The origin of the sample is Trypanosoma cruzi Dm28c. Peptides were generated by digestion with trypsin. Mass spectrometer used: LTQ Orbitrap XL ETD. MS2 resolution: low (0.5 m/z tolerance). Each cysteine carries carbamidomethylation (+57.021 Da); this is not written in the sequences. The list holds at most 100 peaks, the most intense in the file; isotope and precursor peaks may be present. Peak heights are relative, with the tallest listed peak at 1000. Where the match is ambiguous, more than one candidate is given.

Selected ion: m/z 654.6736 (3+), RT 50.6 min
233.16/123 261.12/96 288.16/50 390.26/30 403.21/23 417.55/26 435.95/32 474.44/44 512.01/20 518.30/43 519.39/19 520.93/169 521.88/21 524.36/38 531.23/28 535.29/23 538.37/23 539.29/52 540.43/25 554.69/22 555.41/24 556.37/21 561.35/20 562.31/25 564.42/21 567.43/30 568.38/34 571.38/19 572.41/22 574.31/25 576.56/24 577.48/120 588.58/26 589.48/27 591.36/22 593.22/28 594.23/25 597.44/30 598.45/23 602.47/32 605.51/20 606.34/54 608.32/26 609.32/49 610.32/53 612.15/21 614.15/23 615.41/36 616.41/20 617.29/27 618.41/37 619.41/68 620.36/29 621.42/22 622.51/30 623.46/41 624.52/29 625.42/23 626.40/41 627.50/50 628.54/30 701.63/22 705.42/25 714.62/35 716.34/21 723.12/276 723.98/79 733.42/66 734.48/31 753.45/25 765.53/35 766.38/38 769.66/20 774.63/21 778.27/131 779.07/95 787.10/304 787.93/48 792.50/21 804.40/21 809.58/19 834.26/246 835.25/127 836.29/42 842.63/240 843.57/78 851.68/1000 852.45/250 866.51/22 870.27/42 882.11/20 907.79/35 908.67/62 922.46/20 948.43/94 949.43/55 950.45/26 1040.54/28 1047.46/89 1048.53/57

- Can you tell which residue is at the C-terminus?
  Arginine, written R.

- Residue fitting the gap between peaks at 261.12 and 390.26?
  Observed 129.14, residue mass 129.04, matched to glutamate (E).

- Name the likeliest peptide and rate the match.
  FLEQYQLGLHNTTEIR [secure]

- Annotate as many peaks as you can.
  233.16 [a2], 261.12 [b2], 288.16 [y2], 390.26 [b3], 520.93 [y9++], 577.48 [y10++], 619.41 [y5], 620.36 [y5 isotope], 723.12 [y12++ or b12++], 733.42 [y6], 734.48 [y6 isotope], 778.27 [y13-H2O++ or y13-NH3++], 787.10 [y13++], 842.63 [y14-H2O++], 851.68 [y14++], 922.46 [b7], 1040.54 [y9]

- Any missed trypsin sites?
  Zero.

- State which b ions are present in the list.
  b2, b3 and b7.